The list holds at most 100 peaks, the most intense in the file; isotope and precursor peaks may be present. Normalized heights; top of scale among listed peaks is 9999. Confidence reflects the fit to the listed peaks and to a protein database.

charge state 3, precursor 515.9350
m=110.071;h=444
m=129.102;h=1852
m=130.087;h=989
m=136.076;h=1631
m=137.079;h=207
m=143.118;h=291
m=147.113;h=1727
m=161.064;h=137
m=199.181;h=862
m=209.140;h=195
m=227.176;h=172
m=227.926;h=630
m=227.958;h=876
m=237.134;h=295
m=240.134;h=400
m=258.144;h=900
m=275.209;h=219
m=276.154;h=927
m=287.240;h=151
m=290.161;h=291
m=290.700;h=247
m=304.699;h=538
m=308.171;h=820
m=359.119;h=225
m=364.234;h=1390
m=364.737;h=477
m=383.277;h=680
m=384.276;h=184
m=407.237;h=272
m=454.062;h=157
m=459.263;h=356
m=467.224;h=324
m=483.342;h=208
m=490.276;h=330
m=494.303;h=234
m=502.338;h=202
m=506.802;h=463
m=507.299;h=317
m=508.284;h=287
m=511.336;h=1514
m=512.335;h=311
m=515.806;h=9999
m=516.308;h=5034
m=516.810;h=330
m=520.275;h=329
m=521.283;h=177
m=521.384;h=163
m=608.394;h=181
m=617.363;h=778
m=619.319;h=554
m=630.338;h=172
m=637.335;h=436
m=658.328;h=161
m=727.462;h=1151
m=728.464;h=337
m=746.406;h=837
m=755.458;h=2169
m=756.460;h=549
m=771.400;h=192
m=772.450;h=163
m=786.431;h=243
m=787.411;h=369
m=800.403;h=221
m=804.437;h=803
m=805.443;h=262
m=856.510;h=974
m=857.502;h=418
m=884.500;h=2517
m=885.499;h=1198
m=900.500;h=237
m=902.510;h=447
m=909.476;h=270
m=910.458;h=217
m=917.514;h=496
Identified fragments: {"147.113": "y1 +K", "275.209": "y2 +K", "502.338": "y4 +NL", "617.363": "y5 +D", "746.406": "y6 +E", "909.476": "y7 +Y", "308.171": "b3 +GLH", "407.237": "b4 +V", "508.284": "b5 +T", "637.335": "b6 +E", "800.403": "b7 +Y", "129.102": "y1-18", "130.087": "y1-17", "290.161": "b3-18", "490.276": "b5-18", "619.319": "b6-18", "143.118": "a2", "359.119": "int EDN", "467.224": "int HVTE", "110.071": "immonium H", "136.076": "immonium Y", "137.079": "immonium Y isotope"}
Suggested sequence: GLHVTEYEDNLKK
Certainty: 0.99
Monoisotopic mass: 1544.7835 Da
Precursor mass error: -0.2 ppm
Cleavages seen: 9 of 12
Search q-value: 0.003
Cleavage: one end was not made by the enzyme
Order not fixed by the main ion series: G1-H3, N10-L11

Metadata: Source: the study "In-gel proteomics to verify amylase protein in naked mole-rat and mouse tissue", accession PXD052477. Organisms in this study: Mus musculus and Heterocephalus glaber. The sample: extract: in-gel tryptic digest. Protease for the digest: trypsin. Fragmentation by HCD; spectra measured on Orbitrap Exploris 480.